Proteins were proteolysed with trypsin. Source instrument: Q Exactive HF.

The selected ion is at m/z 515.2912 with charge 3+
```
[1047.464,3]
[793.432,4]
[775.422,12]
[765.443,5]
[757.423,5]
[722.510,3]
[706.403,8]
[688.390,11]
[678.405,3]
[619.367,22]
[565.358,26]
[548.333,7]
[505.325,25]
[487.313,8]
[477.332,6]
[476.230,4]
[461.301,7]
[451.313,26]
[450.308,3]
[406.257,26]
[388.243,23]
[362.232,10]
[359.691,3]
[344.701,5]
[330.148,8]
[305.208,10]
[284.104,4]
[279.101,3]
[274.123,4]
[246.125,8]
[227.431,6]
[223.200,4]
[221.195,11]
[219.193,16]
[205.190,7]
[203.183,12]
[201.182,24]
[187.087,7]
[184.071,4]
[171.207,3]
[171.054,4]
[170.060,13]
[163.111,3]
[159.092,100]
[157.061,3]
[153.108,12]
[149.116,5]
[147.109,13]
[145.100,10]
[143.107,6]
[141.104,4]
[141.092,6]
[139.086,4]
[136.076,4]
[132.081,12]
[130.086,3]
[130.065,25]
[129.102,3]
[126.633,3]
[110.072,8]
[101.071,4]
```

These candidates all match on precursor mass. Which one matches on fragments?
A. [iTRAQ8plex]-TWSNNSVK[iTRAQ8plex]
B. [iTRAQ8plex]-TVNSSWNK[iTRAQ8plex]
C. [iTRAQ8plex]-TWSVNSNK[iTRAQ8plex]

Option B.

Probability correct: 0.99
What each peak is: 159.092 = W immonium, 305.208 = whole tag, 406.257 = b(1), 451.313 = y(1), 477.332 = a(2), 487.313 = b(2)-H2O, 505.325 = b(2), 548.333 = y(2)-NH3, 565.358 = y(2), 619.367 = b(3), 678.405 = a(4), 688.390 = b(4)-H2O, 706.403 = b(4), 775.422 = b(5)-H2O, 793.432 = b(5)